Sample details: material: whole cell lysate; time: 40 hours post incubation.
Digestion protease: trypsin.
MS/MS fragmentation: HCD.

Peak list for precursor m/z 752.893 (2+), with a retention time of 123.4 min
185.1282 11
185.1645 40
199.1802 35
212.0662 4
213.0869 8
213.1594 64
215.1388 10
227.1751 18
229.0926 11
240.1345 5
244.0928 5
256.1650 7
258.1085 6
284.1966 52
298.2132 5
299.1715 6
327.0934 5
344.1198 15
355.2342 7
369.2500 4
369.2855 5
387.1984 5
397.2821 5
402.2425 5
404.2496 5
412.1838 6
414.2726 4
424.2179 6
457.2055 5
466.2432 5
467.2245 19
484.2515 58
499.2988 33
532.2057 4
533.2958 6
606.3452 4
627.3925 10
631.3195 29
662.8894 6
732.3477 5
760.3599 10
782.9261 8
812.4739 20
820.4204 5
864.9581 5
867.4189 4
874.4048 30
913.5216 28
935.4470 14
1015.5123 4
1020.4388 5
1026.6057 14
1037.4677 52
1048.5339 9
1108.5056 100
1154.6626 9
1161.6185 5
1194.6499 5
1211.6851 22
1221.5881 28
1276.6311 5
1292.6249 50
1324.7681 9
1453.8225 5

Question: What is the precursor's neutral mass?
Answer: M = (m/z − 1.00728) × 2 = 1503.771 Da.

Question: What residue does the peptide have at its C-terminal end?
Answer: Arginine (R).

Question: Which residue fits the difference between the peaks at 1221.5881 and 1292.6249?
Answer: The interval measures 71.0368 and matches alanine (A), residue mass 71.0371.

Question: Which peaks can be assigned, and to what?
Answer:
* 387.1984 = y3
* 484.2515 = y4
* 631.3195 = y5
* 760.3599 = y6
* 874.4048 = y7
* 1037.4677 = y8
* 1108.5056 = y9
* 1221.5881 = y10
* 1292.6249 = y11
* 213.1594 = b2
* 284.1966 = b3
* 397.2821 = b4
* 466.2432 = y4-H2O
* 467.2245 = y4-NH3
* 1020.4388 = y8-NH3
* 185.1645 = a2
* 369.2855 = a4
* 185.1282 = int(LA)
* 213.0869 = int(PD)
* 244.0928 = int(NE)
* 256.1650 = int(AIA)
* 298.2132 = int(LAI)
* 369.2500 = int(LAIA)
* 457.2055 = int(FPPD)

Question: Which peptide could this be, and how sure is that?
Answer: VLAIAYNEFPPDR
Match confidence: high
Another precursor seems to contribute: LLETAM[+15.9949]QELGQITGQKPQVR [z=3] - b2 227.1751, y3 402.2425, y4 499.2988, y5 627.3925, y7 812.4739, y8 913.5216, y9 1026.6057, y10 1154.6626, y11 1211.6851, y12 1324.7681